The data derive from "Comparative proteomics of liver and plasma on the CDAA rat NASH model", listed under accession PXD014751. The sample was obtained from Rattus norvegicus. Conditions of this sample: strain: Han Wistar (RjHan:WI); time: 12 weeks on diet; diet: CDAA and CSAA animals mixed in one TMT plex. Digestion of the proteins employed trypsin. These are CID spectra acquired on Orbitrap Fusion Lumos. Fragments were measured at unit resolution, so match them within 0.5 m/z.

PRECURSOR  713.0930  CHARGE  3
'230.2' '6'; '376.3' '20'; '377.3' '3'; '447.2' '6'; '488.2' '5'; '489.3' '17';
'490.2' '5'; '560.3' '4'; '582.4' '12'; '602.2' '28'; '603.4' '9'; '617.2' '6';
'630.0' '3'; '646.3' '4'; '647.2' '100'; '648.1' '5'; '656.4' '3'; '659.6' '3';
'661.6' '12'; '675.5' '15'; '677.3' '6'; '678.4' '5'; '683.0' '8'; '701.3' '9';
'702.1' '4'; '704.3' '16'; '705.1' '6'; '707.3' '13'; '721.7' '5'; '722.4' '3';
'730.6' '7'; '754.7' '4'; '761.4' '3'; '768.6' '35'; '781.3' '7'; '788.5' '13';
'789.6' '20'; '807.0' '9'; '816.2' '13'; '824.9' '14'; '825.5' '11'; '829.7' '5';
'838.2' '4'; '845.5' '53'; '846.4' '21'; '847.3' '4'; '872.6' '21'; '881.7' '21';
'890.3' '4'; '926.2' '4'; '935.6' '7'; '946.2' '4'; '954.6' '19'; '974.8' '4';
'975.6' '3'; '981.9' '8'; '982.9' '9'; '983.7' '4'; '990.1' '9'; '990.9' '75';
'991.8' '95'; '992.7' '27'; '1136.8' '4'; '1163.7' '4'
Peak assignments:
376.3	y1
377.3	y1+i
447.2	b2
489.3	y2
490.2	y2+i
560.3	b3
602.2	b7²⁺
617.2	b4
647.2	y7²⁺
675.5	b8²⁺
704.3	y8²⁺ or b9²⁺
707.3	precursor-H2O³⁺
768.6	b10²⁺
788.5	y5
789.6	y10²⁺
824.9	b11²⁺
845.5	b6
846.4	b6+i
872.6	b12-H2O²⁺
881.7	b12²⁺
926.2	y12²⁺
935.6	y6
Possible sequences:
#1 [TMT6plex]-GC[Carbamidomethyl]IGIDK[TMT6plex]FGEILK[TMT6plex]: 99%
Modifications: a TMT 6/10/11-plex tag on the N-terminus, carbamidomethylation on C2, a TMT 6/10/11-plex tag on K7 and a TMT 6/10/11-plex tag on K13; Calculated mass: 2136.2585 Da; Precursor mass error: -0.6 ppm; Share of listed intensity explained: 50%; Bond coverage: 10 of 12; Protein: Adenosine kinase (Adk, Q64640); Location: 104-116; Precursor neutral mass: 2136.257 Da; Peptide ends: one end was not made by the enzyme